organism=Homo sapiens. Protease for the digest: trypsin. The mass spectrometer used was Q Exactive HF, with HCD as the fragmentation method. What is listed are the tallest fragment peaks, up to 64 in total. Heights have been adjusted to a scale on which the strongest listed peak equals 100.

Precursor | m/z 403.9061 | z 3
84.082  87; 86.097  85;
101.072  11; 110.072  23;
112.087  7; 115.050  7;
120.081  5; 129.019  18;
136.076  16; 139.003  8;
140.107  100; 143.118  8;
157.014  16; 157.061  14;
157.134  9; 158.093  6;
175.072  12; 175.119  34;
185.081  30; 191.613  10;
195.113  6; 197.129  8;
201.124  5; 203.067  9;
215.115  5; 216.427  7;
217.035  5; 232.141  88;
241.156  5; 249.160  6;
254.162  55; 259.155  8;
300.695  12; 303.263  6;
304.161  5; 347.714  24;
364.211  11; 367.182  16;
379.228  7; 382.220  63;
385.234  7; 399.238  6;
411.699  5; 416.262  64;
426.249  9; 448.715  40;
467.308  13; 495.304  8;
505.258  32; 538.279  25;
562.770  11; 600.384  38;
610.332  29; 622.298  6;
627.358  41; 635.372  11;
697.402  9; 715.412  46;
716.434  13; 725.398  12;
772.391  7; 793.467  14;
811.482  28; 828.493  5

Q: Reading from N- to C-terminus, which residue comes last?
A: That is arginine (R).

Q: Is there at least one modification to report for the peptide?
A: Yes, the peptide is modified: propionylation on K6 and propionylation on K7.

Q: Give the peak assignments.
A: y1 +R at 175.119, y2 +G at 232.141, y3 +K[Propionyl] at 416.262, y4 +K[Propionyl] at 600.384, y4(2+) at 300.695, y5 +D at 715.412, y6 +I at 828.493, b2 +RP at 254.162, b3 +Q at 382.220, b3(2+) at 191.613, b4 +I at 495.304, b5 +D at 610.332, y1-NH3 at 158.093, y2-NH3 at 215.115, y3-NH3 at 399.238, y5-H2O at 697.402, b3-H2O at 364.211, a4 at 467.308, imm(L/I) at 86.097, imm(Q) at 101.072, imm(R-NH3) at 112.087

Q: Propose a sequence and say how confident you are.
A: RPQIDK[Propionyl]K[Propionyl]GR
Chance of being right: 90%

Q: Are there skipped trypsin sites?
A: Missed sites: 0.